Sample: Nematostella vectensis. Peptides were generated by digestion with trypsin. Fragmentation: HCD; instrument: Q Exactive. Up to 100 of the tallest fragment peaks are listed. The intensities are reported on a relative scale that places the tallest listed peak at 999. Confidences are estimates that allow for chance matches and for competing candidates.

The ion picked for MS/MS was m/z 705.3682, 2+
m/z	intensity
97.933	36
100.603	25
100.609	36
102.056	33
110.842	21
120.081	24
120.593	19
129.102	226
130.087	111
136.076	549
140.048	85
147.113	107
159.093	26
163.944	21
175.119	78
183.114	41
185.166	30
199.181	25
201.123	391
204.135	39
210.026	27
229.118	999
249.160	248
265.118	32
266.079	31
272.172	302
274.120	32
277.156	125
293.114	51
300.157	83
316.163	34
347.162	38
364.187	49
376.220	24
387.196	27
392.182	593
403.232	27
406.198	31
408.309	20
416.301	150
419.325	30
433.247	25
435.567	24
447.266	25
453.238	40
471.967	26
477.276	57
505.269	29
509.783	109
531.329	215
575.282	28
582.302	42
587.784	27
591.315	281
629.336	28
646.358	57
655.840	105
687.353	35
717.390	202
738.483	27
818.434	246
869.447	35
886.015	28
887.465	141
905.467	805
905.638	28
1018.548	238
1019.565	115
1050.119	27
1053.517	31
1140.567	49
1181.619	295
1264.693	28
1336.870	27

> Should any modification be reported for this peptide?
None.

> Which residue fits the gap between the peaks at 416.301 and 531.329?
Delta = 115.028; match: aspartate (D) (residue mass 115.027).

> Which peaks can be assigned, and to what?
102.06: E immonium | 129.10: y1-H2O | 130.09: y1-NH3 | 136.08: Y immonium | 147.11: y1 | 201.12: a2 | 229.12: b2 | 249.16: int. YL-CO | 265.12: int. EY-CO | 277.16: int. YL | 293.11: int. EY | 364.19: a3 | 392.18: b3 | 406.20: int. EYL | 416.30: y3 | 453.24: y8++ | 505.27: b4 | 509.78: y9++ | 531.33: y4 | 582.30: y10-H2O++ | 591.32: y10++ | 629.34: y5-NH3 | 646.36: y5 | 655.84: y11++ | 717.39: y6 | 818.43: y7 | 887.47: y8-H2O | 905.47: y8 | 1018.55: y9 | 1181.62: y10

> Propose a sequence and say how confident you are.
- VEYLSTADDRLK 99%